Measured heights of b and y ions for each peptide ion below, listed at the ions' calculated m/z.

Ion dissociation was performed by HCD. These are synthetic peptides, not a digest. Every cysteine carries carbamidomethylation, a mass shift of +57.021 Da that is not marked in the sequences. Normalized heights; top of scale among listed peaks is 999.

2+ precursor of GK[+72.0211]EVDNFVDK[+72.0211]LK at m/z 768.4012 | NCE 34
    147.113 Th, 177 (y1+)
    258.145 Th, 999 (b2+)
    260.197 Th, 123 (y2+)
    358.167 Th, 34 (b6++)
    387.187 Th, 575 (b3+)
    460.313 Th, 303 (y3+)
    486.256 Th, 37 (b4+)
    575.340 Th, 407 (y4+)
    601.283 Th, 27 (b5+)
    674.408 Th, 249 (y5+)
    821.477 Th, 197 (y6+)
    935.520 Th, 221 (y7+)
    1050.547 Th, 512 (y8+)
    1149.615 Th, 379 (y9+)
    1278.658 Th, 405 (y10+)

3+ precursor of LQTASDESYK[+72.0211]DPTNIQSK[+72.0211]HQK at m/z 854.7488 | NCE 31
    147.113 Th, 21 (y1+)
    242.150 Th, 999 (b2+)
    275.171 Th, 132 (y2+)
    343.198 Th, 278 (b3+)
    350.193 Th, 9 (y5++)
    412.230 Th, 267 (y3+)
    414.222 Th, 25 (y6++)
    470.764 Th, 22 (y7++)
    527.786 Th, 45 (y8++)
    578.309 Th, 32 (y9++)
    598.278 Th, 24 (b10++)
    612.346 Th, 111 (y4+)
    616.294 Th, 33 (b6+)
    626.836 Th, 333 (y10++)
    684.349 Th, 61 (y11++)
    699.378 Th, 284 (y5+)
    704.317 Th, 3 (b12++)
    745.336 Th, 23 (b7+)
    784.407 Th, 71 (y12++)
    811.863 Th, 48 (b14++)
    827.437 Th, 368 (y6+)
    832.368 Th, 6 (b8+)
    865.939 Th, 10 (y13++)
    909.455 Th, 175 (y14++)
    940.521 Th, 161 (y7+)
    973.976 Th, 75 (y15++)
    1031.490 Th, 77 (y16++)
    1054.564 Th, 69 (y8+)
    1075.006 Th, 104 (y17++)
    1076.008 Th, 72 (b18++)
    1110.524 Th, 115 (y18++)
    1155.612 Th, 62 (y9+)
    1161.048 Th, 256 (y19++)
    1208.567 Th, 14 (b20++)
    1225.078 Th, 14 (y20++)
    1252.664 Th, 693 (y10+)
    1310.575 Th, 27 (b11+)
    1367.691 Th, 248 (y11+)
    1567.807 Th, 120 (y12+)
    1622.718 Th, 10 (b14+)
    1730.871 Th, 6 (y13+)

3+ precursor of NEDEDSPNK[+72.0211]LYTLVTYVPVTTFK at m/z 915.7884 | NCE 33
    147.113 Th, 37 (y1+)
    244.093 Th, 200 (b2+)
    294.181 Th, 56 (y2+)
    298.176 Th, 86 (y5++)
    346.703 Th, 17 (y6++)
    359.120 Th, 81 (b3+)
    395.229 Th, 93 (y3+)
    396.237 Th, 25 (y7++)
    488.162 Th, 57 (b4+)
    496.277 Th, 192 (y4+)
    551.220 Th, 182 (b9++)
    595.345 Th, 14 (y5+)
    603.189 Th, 69 (b5+)
    607.762 Th, 56 (b10++)
    689.294 Th, 12 (b11++)
    690.221 Th, 110 (b6+)
    692.398 Th, 999 (y6+)
    739.818 Th, 14 (b12++)
    787.274 Th, 9 (b7+)
    791.466 Th, 271 (y7+)
    901.317 Th, 48 (b8+)
    954.529 Th, 277 (y8+)
    1055.577 Th, 473 (y9+)
    1101.433 Th, 182 (b9+)
    1154.646 Th, 253 (y10+)
    1214.517 Th, 137 (b10+)
    1267.730 Th, 68 (y11+)
    1368.777 Th, 54 (y12+)
    1377.580 Th, 25 (b11+)
    1478.628 Th, 28 (b12+)
    1531.841 Th, 40 (y13+)
    1591.712 Th, 8 (b13+)

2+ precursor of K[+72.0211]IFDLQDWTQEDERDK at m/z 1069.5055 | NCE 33
    147.113 Th, 78 (y1+)
    314.207 Th, 999 (b2+)
    418.241 Th, 252 (y3+)
    461.276 Th, 315 (b3+)
    547.283 Th, 631 (y4+)
    576.303 Th, 580 (b4+)
    662.310 Th, 260 (y5+)
    791.353 Th, 138 (y6+)
    919.412 Th, 203 (y7+)
    1020.459 Th, 338 (y8+)
    1206.539 Th, 559 (y9+)
    1321.566 Th, 444 (y10+)
    1449.624 Th, 190 (y11+)
    1562.708 Th, 178 (y12+)
    1677.735 Th, 111 (y13+)

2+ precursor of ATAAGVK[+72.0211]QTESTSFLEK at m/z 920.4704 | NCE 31
    147.113 Th, 237 (y1+)
    173.092 Th, 190 (b2+)
    244.129 Th, 544 (b3+)
    276.155 Th, 273 (y2+)
    315.166 Th, 325 (b4+)
    372.188 Th, 516 (b5+)
    389.239 Th, 305 (y3+)
    400.219 Th, 290 (b8++)
    471.256 Th, 324 (b6+)
    521.259 Th, 10 (y9++)
    536.308 Th, 268 (y4+)
    585.288 Th, 8 (y10++)
    623.340 Th, 278 (y5+)
    671.372 Th, 180 (b7+)
    685.346 Th, 160 (y11++)
    724.388 Th, 288 (y6+)
    726.354 Th, 28 (b14++)
    734.880 Th, 15 (y12++)
    763.391 Th, 41 (y13++)
    798.909 Th, 28 (y14++)
    799.431 Th, 95 (b8+)
    811.420 Th, 468 (y7+)
    834.428 Th, 14 (y15++)
    884.952 Th, 10 (y16++)
    900.479 Th, 7 (b9+)
    940.462 Th, 325 (y8+)
    1029.521 Th, 13 (b10+)
    1041.510 Th, 966 (y9+)
    1116.553 Th, 27 (b11+)
    1169.568 Th, 770 (y10+)
    1217.601 Th, 15 (b12+)
    1369.685 Th, 999 (y11+)
    1468.753 Th, 151 (y12+)
    1525.774 Th, 326 (y13+)
    1596.812 Th, 95 (y14+)
    1667.849 Th, 7 (y15+)

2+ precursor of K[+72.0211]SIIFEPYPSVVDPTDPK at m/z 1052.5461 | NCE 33
    244.166 Th, 309 (y2+)
    288.155 Th, 394 (b2+)
    359.193 Th, 399 (y3+)
    401.239 Th, 313 (b3+)
    460.240 Th, 318 (y4+)
    557.293 Th, 999 (y5+)
    672.320 Th, 606 (y6+)

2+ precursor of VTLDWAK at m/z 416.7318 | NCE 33
    147.113 Th, 378 (y1+)
    201.123 Th, 369 (b2+)
    218.150 Th, 711 (y2+)
    316.674 Th, 12 (y5++)
    404.229 Th, 999 (y3+)
    429.234 Th, 6 (b4+)
    519.256 Th, 759 (y4+)
    632.340 Th, 857 (y5+)
    733.388 Th, 993 (y6+)

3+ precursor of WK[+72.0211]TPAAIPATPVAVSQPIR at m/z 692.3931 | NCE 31
    175.119 Th, 773 (y1+)
    257.161 Th, 9 (y4++)
    288.203 Th, 7 (y2+)
    364.192 Th, 100 (b6++)
    385.256 Th, 213 (y3+)
    387.203 Th, 254 (b2+)
    420.734 Th, 6 (b7++)
    469.261 Th, 75 (b8++)
    483.790 Th, 456 (y9++)
    488.250 Th, 247 (b3+)
    513.314 Th, 41 (y4+)
    534.314 Th, 205 (y10++)
    555.303 Th, 101 (b10++)
    600.346 Th, 432 (y5+)
    618.359 Th, 46 (y12++)
    699.415 Th, 400 (y6+)
    727.377 Th, 337 (b6+)
    738.417 Th, 6 (b14++)
    770.452 Th, 276 (y7+)
    794.464 Th, 13 (y16++)
    840.461 Th, 424 (b7+)
    869.520 Th, 282 (y8+)
    966.573 Th, 999 (y9+)
    1067.621 Th, 56 (y10+)
    1109.599 Th, 14 (b10+)
    1138.658 Th, 122 (y11+)
    1206.652 Th, 9 (b11+)
    1235.711 Th, 128 (y12+)

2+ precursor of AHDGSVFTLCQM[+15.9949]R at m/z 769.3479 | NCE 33
    175.119 Th, 113 (y1+)
    209.103 Th, 999 (b2+)
    324.130 Th, 286 (b3+)
    381.152 Th, 75 (b4+)
    450.213 Th, 32 (y3+)
    468.184 Th, 134 (b5+)
    567.252 Th, 131 (b6+)
    714.321 Th, 75 (b7+)
    815.368 Th, 33 (b8+)
    928.452 Th, 37 (b9+)
    1214.566 Th, 41 (y10+)

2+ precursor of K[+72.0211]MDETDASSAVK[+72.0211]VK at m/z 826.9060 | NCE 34
    147.113 Th, 254 (y1+)
    246.181 Th, 229 (y2+)
    332.164 Th, 466 (b2+)
    432.176 Th, 51 (b7++)
    446.297 Th, 887 (y3+)
    447.191 Th, 817 (b3+)
    539.293 Th, 102 (y10++)
    545.366 Th, 330 (y4+)
    576.233 Th, 161 (b4+)
    616.403 Th, 174 (y5+)
    677.281 Th, 28 (b5+)
    703.435 Th, 299 (y6+)
    790.467 Th, 453 (y7+)
    792.308 Th, 38 (b6+)
    861.504 Th, 421 (y8+)
    976.531 Th, 532 (y9+)
    1077.579 Th, 581 (y10+)
    1206.621 Th, 278 (y11+)
    1321.648 Th, 999 (y12+)
    1452.689 Th, 252 (y13+)

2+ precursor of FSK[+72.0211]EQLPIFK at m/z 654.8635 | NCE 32
    147.113 Th, 518 (y1+)
    235.108 Th, 261 (b2+)
    294.181 Th, 558 (y2+)
    309.205 Th, 59 (y5++)
    407.265 Th, 117 (y3+)
    435.224 Th, 251 (b3+)
    504.318 Th, 999 (y4+)
    508.277 Th, 80 (b8++)
    537.813 Th, 258 (y8++)
    581.329 Th, 55 (y9++)
    617.402 Th, 317 (y5+)
    692.325 Th, 76 (b5+)
    745.461 Th, 223 (y6+)
    805.409 Th, 210 (b6+)
    874.503 Th, 585 (y7+)
    1015.546 Th, 8 (b8+)
    1074.619 Th, 295 (y8+)
    1161.651 Th, 129 (y9+)